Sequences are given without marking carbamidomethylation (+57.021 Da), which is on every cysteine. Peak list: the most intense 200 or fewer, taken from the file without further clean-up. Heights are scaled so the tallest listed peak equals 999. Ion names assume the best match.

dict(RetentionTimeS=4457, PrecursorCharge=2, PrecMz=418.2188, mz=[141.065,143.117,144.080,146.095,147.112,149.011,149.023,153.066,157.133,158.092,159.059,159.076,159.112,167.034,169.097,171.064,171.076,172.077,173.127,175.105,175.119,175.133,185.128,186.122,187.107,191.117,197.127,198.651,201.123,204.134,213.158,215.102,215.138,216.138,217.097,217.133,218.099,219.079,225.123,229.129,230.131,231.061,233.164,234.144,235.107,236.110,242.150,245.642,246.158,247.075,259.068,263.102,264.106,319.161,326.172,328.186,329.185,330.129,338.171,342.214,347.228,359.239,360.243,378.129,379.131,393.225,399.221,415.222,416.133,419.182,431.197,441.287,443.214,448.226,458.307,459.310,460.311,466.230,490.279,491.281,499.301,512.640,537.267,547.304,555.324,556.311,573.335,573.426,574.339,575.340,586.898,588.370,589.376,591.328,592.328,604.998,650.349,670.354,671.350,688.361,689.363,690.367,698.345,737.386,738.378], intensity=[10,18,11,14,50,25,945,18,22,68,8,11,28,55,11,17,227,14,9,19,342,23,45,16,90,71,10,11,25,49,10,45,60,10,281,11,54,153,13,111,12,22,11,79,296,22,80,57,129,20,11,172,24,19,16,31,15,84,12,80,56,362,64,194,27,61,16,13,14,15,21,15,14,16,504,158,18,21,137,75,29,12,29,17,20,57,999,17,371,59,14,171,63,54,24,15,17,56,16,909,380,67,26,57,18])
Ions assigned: 175.12 (y1); 246.16 (y2); 359.24 (y3); 458.31 (y4); 573.34 (y5); 688.36 (y6); 263.10 (b2); 378.13 (b3); 158.09 (y1-NH3); 229.13 (y2-NH3); 342.21 (y3-NH3); 555.32 (y5-H2O); 556.31 (y5-NH3); 670.35 (y6-H2O); 235.11 (a2); 157.13 (LA-CO internal); 185.13 (LA internal); 187.11 (DV-CO internal); 213.16 (VL internal); 215.10 (DV internal); 231.06 (DD internal); 328.19 (DVL internal); 330.13 (DDV internal); 399.22 (DVLA internal); 443.21 (DDVL internal); 230.13 (y2-NH3 isotope); 236.11 (a2 isotope); 264.11 (b2 isotope); 360.24 (y3 isotope); 379.13 (b3 isotope); 459.31 (y4 isotope); 460.31 (y4 2nd isotope); 574.34 (y5 isotope); 575.34 (y5 2nd isotope); 689.36 (y6 isotope); 690.37 (y6 2nd isotope)
Best candidate: FDDVLAR (confidence 80%); or FDDVIAR (confidence 15%)
Leucine and isoleucine cannot be told apart here.

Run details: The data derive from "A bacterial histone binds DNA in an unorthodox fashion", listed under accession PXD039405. Sample details: organism: Bdellovibrio bacteriovorus; material: cells; extract: whole cell extract; method: Q Exactive, HCD, 120 min gradient. enzyme=trypsin. Ions fragmented via HCD.